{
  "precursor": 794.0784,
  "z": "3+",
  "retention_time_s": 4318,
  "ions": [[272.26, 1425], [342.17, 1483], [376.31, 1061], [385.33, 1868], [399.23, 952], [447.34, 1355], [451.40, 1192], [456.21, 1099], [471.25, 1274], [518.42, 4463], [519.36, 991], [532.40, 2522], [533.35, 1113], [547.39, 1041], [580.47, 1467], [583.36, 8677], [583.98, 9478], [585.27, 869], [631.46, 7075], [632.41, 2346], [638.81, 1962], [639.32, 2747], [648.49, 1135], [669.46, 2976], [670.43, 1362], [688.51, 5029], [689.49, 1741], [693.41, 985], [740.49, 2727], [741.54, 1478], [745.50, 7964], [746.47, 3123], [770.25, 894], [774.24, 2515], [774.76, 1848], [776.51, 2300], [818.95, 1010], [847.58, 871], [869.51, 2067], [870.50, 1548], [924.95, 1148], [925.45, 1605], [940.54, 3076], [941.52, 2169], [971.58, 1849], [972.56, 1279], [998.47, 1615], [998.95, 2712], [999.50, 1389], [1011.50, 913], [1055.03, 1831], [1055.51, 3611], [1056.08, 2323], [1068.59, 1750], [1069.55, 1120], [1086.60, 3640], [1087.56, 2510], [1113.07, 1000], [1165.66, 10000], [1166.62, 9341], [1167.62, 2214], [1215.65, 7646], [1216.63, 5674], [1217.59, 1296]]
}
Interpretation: [+304.2071]-AAALGGPEDEPGAAEAHFLPR, probability 99%
Mods: a TMTpro tag on the N-terminus
Bond coverage: 18 of 20
From protein: Male-specific lethal 1 homolog (MSL1, Q68DK7)
Residues: 28-48
Fragment annotation: y2 272.26, b1 376.31, y3 385.33, b2 447.34, b3 518.42, b3 isotope 519.36, y4 532.40, y4 isotope 533.35, y11²⁺ 583.36, b4 631.46, b4 isotope 632.41, y5 669.46, b5 688.51, b5 isotope 689.49, y6 740.49, y6 isotope 741.54, b6 745.50, b6 isotope 746.47, y14²⁺ 770.25, y7 869.51, b17²⁺ 925.45, y8 940.54, y8 isotope 941.52, b8 971.58, b8 isotope 972.56, b18²⁺ 998.47, y9 1011.50, b19²⁺ 1055.51, y10 or b9-H2O 1068.59, b9 1086.60, b9 isotope 1087.56, y11 1165.66, b10 1215.65, b10 isotope 1216.63

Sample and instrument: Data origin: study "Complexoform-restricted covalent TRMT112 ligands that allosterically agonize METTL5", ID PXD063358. The biological material was derived from Homo sapiens. Conditions of this sample: strain: Ramos; material: cells; extract: streptavidin enrichment of probe-labelled proteins (protein-directed ABPP); method: TMT multiplex, MS3, Orbitrap; multiplexed conditions: DMSO or competitors FWG-1A, FWG-1B, FWG-2A, FWG-2B (50 µM, 3 h) followed by alkyne probes FWG-3A, FWG-3B, FWG-4A, FWG-4B (10 µM, 1 h); fraction: 05. Digestion protease: trypsin. Fragmentation method: CID. Fragment masses are of low resolution, good to about 0.5 m/z.